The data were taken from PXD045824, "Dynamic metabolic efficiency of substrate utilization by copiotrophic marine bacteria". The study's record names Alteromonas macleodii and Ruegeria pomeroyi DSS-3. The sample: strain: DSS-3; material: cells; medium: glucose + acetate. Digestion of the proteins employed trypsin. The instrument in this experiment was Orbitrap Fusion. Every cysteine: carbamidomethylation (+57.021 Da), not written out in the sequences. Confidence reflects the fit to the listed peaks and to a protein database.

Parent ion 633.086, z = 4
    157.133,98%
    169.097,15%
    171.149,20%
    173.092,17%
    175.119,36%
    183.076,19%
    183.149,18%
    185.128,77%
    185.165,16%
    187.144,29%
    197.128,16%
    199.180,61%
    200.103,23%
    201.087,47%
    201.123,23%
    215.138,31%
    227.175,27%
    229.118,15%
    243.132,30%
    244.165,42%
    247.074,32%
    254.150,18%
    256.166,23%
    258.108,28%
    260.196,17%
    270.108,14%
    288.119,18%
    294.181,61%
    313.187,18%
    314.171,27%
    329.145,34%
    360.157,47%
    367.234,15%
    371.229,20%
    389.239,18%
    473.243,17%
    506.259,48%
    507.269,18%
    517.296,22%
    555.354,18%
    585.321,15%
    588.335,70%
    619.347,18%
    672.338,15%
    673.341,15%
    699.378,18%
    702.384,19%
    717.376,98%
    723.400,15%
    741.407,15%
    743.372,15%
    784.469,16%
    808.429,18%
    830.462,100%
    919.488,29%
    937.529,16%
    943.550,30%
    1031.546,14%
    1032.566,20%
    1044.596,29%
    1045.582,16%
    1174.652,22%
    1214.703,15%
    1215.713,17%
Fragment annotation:
y2 294.181
y4 506.259
b3 360.157
b2 247.074
y8 919.488
y11 1174.652
y9 1032.566
y5 619.347
y15++ 808.429
b4 473.243
b6 672.338
Top candidate: MDLIAQLEAEQIAALGKDIPDFK (secure, 99%)
Molecular formula: C113H185N27O36S
Calculated monoisotopic mass: 2528.3196 Da
Share of listed intensity explained: 18%
Precursor neutral mass: 2528.315 Da
Probably co-isolated: ALAESIVGLTLLEAQELK, charge 3, m/z 633.36; its peaks: b2 185.128, b3 256.166, y2 260.196, y3 389.239, y4 517.296, b6 585.321, y5 588.335, y6 717.376, y7 830.462, y8 943.550, y9 1044.596, y11 1214.703